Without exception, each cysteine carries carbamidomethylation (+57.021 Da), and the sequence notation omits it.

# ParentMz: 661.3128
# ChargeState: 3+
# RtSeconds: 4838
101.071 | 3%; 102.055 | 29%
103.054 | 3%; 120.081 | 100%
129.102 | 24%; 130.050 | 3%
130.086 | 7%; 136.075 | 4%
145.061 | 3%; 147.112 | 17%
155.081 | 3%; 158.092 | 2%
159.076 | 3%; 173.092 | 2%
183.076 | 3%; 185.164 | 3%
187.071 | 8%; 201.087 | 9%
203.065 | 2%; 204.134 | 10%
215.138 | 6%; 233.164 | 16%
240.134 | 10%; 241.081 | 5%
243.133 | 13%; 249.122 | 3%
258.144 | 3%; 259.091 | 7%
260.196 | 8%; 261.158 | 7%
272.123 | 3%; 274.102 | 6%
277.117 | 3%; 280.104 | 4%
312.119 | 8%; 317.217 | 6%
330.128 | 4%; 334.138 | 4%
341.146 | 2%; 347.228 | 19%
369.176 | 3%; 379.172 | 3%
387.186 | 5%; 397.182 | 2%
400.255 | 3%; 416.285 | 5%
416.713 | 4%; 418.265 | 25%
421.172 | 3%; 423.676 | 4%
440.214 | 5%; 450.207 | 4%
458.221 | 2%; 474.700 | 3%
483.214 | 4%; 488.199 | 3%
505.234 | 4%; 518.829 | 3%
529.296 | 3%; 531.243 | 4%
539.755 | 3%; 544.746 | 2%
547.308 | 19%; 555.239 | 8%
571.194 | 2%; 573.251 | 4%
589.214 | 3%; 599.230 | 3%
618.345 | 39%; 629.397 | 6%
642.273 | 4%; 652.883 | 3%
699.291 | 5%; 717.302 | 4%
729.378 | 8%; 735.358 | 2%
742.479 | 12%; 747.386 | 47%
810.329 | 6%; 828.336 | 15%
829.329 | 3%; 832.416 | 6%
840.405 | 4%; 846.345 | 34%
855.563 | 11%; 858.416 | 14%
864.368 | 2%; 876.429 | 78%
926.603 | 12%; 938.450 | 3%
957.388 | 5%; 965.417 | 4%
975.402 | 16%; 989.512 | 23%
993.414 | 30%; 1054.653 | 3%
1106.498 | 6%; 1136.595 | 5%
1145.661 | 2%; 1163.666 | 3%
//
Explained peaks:
147.112 → y1 +K
260.196 → y2 +L
347.228 → y3 +S
418.265 → y4 +A
547.308 → y5 +E
618.345 → y6 +A
747.386 → y7 +E
876.429 → y8 +E
989.512 → y9 +L
258.144 → b2 +EK
387.186 → b3 +E
458.221 → b4 +A
573.251 → b5 +D
717.302 → b7 +SG
846.345 → b8 +E
423.676 → b8^2+
993.414 → b9 +F
1106.498 → b10 +L
129.102 → y1-18
130.086 → y1-17
400.255 → y4-18
529.296 → y5-18
729.378 → y7-18
858.416 → y8-18
240.134 → b2-18
369.176 → b3-18
440.214 → b4-18
555.239 → b5-18
642.273 → b6-18
699.291 → b7-18
828.336 → b8-18
975.402 → b9-18
544.746 → b10-18^2+
102.055 → a1
965.417 → a9
145.061 → SG internal
159.076 → AS internal
173.092 → EA-28 internal
183.076 → EA-18 internal
187.071 → AD internal
201.087 → EA internal
203.065 → DS internal
215.138 → LE-28 internal
233.164 → FL-28 internal
241.081 → EE-18 internal
243.133 → LE internal
249.122 → EF-28 internal
259.091 → EE internal
261.158 → FL internal
272.123 → AEA internal
274.102 → ADS internal
277.117 → EF internal
312.119 → EEA-18 internal
330.128 → EEA internal
334.138 → GEF internal
421.172 → SGEF internal
120.081 → immonium F
Peptide call: EKEADSGEFLEEAEASLK
Chance of being right: 99%
PTMs: none | Molecular formula: C84H132N20O35 | Theoretical neutral mass: 1980.9164 Da | Intensity explained: 80% | Bond coverage: 15 of 17 | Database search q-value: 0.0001 | Observed mass: 1980.917 Da | Order not fixed by the main ion series: E1-K2, S6-G7

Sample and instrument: Sampled organism(s): Marchantia polymorpha. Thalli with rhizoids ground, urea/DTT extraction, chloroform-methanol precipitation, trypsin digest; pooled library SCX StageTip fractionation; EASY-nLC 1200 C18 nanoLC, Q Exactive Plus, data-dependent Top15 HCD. Experimental condition: run type: fraction series; material: thallus with rhizoids; pooled conditions: Tak-1, Tak-2, Mpfer-1, Mpmri-1; extract: strong cation exchange fractionation; fraction: SCX fraction 5. The proteins had been digested by trypsin. Fragment spectra were generated by HCD and measured on Q Exactive Plus.